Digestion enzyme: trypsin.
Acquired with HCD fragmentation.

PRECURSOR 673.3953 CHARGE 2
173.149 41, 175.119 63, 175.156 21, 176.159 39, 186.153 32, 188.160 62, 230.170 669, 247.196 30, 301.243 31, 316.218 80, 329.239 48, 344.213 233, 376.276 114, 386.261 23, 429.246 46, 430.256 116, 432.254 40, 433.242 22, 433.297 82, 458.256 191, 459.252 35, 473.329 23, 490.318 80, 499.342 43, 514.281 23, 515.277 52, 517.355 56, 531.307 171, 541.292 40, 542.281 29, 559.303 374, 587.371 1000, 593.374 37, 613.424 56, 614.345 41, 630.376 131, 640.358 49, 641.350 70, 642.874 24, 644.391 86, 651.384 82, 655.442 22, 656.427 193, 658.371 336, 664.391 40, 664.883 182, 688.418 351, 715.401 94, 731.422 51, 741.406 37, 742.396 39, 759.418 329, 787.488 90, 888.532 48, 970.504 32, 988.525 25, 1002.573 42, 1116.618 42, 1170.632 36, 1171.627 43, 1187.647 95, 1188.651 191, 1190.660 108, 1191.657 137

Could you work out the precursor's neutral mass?
1344.776 Da; that is (m/z − 1.00728) times 2.

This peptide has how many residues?
9 residues long.

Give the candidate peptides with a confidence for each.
{"[TMT6plex]-NNTVTPGGK[TMT6plex]": "99%"}

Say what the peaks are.
230.170 = whole tag, 316.218 = a1, 344.213 = b1, 376.276 = y1, 430.256 = a2, 433.297 = y2, 458.256 = b2, 490.318 = y3, 531.307 = a3, 541.292 = b3-H2O, 542.281 = b3-NH3, 559.303 = b3, 587.371 = y4, 630.376 = a4, 640.358 = b4-H2O, 641.350 = b4-NH3, 658.371 = b4, 664.391 = parent-H2O²⁺, 664.883 = parent-NH3²⁺, 688.418 = y5, 731.422 = a5, 741.406 = b5-H2O, 742.396 = b5-NH3, 759.418 = b5, 787.488 = y6, 888.532 = y7, 1002.573 = y8

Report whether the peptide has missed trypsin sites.
Zero.

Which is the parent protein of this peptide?
Large ribosomal subunit protein eL33 (RPL35A, P18077, Homo sapiens), residues 55 to 63 (not unique: other genes encoding it, 1).

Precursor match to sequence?
The calculated m/z is 673.3956, so the error is -0.5 ppm.

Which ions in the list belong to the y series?
y1, y2, y3, y4, y5, y6, y7 and y8.